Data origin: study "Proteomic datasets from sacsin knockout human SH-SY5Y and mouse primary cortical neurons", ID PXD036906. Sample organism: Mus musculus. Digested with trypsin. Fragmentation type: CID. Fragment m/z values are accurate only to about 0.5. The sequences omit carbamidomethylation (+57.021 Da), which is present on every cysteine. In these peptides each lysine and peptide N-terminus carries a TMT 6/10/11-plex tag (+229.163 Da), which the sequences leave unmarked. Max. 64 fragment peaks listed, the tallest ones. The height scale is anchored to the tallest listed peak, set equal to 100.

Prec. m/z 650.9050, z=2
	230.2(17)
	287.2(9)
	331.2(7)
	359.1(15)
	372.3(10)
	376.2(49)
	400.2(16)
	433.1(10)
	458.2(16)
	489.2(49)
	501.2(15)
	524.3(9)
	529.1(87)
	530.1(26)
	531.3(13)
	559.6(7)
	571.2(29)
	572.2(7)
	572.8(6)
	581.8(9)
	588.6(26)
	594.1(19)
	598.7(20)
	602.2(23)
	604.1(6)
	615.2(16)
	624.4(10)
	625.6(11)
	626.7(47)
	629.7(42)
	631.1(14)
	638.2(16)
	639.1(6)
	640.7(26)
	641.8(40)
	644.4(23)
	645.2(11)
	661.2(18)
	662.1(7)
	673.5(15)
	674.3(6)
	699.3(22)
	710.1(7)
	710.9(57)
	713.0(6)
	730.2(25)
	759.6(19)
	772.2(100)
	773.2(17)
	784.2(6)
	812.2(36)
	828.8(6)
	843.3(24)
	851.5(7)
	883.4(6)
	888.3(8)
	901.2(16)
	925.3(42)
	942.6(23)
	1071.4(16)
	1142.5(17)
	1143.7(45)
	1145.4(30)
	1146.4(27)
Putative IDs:
  GIEPWLK	98%
Mods: only the fixed ones
Chemical formula: C57[13C]8H103N11[15N]2O14
Calculated monoisotopic mass: 1299.7957 Da
Mass error: -0.2 ppm
Explained intensity: 39%
Bonds covered: 5 of 6
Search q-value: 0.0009
Protein match: Serine/threonine-protein phosphatase 6 regulatory subunit 2 (Ppp6r2, Q8R3Q2)
Protein's organism: Mus musculus
Peak identities:
	230.2(17) = ?
	287.2(9) = b(1)
	331.2(7) = ?
	359.1(15) = y(1)-NH3
	372.3(10) = a(2)
	376.2(49) = y(1)
	400.2(16) = b(2)
	433.1(10) = ?
	458.2(16) = ?
	489.2(49) = y(2)
	501.2(15) = a(3)
	524.3(9) = ?
	529.1(87) = b(3)
	530.1(26) = b(3) isotope
	531.3(13) = ?
	559.6(7) = ?
	571.2(29) = ?
	572.2(7) = ?
	572.8(6) = ?
	581.8(9) = ?
	588.6(26) = ?
	594.1(19) = ?
	598.7(20) = ?
	602.2(23) = ?
	604.1(6) = ?
	615.2(16) = ?
	624.4(10) = ?
	625.6(11) = ?
	626.7(47) = ?
	629.7(42) = ?
	631.1(14) = ?
	638.2(16) = ?
	639.1(6) = ?
	640.7(26) = ?
	641.8(40) = prec-H2O 2+
	644.4(23) = ?
	645.2(11) = ?
	661.2(18) = ?
	662.1(7) = ?
	673.5(15) = ?
	674.3(6) = ?
	699.3(22) = ?
	710.1(7) = ?
	710.9(57) = ?
	713.0(6) = ?
	730.2(25) = ?
	759.6(19) = ?
	772.2(100) = y(4)
	773.2(17) = y(4) isotope
	784.2(6) = a(5)
	812.2(36) = b(5)
	828.8(6) = ?
	843.3(24) = ?
	851.5(7) = ?
	883.4(6) = y(5)-H2O
	888.3(8) = ?
	901.2(16) = y(5)
	925.3(42) = b(6)
	942.6(23) = ?
	1071.4(16) = ?
	1142.5(17) = ?
	1143.7(45) = ?
	1145.4(30) = ?
	1146.4(27) = ?